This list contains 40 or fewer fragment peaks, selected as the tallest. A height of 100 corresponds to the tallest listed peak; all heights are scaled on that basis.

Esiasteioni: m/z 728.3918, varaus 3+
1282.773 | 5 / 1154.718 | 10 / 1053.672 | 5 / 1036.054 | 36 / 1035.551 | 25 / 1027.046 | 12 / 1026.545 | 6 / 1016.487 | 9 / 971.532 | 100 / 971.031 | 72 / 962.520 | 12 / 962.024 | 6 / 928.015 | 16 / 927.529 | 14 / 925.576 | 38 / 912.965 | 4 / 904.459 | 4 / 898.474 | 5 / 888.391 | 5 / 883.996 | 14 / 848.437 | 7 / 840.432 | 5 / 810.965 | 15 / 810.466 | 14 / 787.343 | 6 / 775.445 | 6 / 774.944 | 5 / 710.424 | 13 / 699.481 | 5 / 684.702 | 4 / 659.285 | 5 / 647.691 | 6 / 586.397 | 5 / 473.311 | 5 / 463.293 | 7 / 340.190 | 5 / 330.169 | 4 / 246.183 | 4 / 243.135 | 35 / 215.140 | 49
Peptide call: IESSFAEHQTKPEILNLVK
Confidence in the match: 0.99
Alternative assignments: n/a
Modified residues: none; Molecular formula: C98H159N25O31; Mass error: -4.5 ppm; Bond coverage: 16 of 18; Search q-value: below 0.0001; Precursor neutral mass: 2182.154 Da
Peak annotations: {"971.532": "y17^2+ iso1", "971.031": "y17^2+", "215.140": "a2", "925.576": "y8", "1036.054": "y18^2+ iso1", "243.135": "b2", "1035.551": "y18^2+", "810.965": "y14^2+ iso1", "883.996": "y15^2+", "810.466": "y14^2+", "710.424": "y12^2+", "962.520": "y17-17^2+", "1027.046": "y18-17^2+", "1154.718": "y10", "463.293": "y8^2+", "1026.545": "y18-18^2+", "647.691": "y17^3+", "775.445": "y13^2+ iso1", "962.024": "y17-18^2+", "586.397": "y5", "1282.773": "y11", "699.481": "y6", "1053.672": "y9", "774.944": "y13^2+", "473.311": "y4", "340.190": "internal-PEI", "330.169": "b3", "246.183": "y2", "912.965": "b16^2+", "904.459": "b16-17^2+"}

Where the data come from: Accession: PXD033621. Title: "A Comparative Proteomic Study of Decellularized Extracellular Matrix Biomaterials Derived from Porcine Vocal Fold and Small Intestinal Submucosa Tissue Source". The biological source of the sample is Sus scrofa. Sample conditions: material: vocal fold; treatment: decellularized. Digest: trypsin. Instrument: Orbitrap Fusion.